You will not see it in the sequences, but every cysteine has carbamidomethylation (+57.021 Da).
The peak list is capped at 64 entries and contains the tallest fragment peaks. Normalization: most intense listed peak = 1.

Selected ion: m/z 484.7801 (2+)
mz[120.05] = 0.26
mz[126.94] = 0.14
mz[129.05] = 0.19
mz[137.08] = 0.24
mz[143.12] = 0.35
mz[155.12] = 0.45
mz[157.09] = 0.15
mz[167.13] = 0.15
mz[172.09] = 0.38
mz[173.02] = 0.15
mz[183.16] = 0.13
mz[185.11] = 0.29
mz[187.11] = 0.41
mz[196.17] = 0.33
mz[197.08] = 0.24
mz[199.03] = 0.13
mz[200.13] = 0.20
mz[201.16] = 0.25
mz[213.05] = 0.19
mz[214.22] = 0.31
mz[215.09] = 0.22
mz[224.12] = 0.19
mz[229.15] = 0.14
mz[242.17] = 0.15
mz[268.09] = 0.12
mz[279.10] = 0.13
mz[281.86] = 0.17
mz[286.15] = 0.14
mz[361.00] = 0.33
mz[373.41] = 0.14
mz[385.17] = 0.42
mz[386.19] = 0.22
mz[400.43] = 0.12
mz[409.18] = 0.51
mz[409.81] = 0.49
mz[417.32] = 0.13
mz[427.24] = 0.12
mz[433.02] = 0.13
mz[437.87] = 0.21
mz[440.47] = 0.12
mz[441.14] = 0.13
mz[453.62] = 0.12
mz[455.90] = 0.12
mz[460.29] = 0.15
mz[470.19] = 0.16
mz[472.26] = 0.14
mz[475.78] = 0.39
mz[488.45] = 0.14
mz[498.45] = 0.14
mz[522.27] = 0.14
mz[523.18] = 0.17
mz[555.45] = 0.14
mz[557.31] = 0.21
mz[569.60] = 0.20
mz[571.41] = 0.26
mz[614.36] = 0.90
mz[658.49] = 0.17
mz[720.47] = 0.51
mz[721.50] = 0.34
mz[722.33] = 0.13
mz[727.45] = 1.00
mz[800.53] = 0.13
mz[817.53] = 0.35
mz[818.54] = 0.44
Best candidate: QIIGPFQR(+10.01) - confident
Modified residues: a heavy SILAC label on R8
Molecular formula: C38[13C]6H71N9[15N]4O11
Theoretical neutral mass: 967.5479 Da
Mass error: -2.3 ppm
Explained intensity: 25%
Protein: Structural maintenance of chromosomes protein 1A (SMC1A, Q14683)
Position in protein: 19-26
Protein's organism: Homo sapiens
Observed mass: 967.546 Da
Order not fixed by the main ion series: Q1-I2, F6-Q7
Explained peaks: 120.05: imm. F, 167.13: y1-18, 185.11: y1, 214.22: a2, 224.12: b2-18, 242.17: b2, 460.29: y3, 475.78: prec-18^2, 557.31: y4, 614.36: y5, 727.45: y6

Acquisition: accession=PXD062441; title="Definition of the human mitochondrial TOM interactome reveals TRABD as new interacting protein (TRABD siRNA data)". Biological source: Homo sapiens. SILAC-labelled HEK293 Flp-In T-REx cells, siRNA knockdown for 72 h, equal lysate amounts mixed, urea lysis, reduction/alkylation, tryptic in-solution digestion; Vanquish Neo UHPLC coupled to Orbitrap Ascend Tribrid. Experimental condition: strain: HEK293 Flp-In T-REx; material: whole cell lysate; medium: SILAC DMEM high glucose with 10% dialyzed FBS; time: 72 h after siRNA transfection; silac mix: TRABD siRNA versus non-targeting siRNA. Proteins were subjected to digestion with trypsin. Instrument and fragmentation method: Orbitrap Ascend, HCD. Fragments were measured at unit resolution, so match them within 0.5 m/z.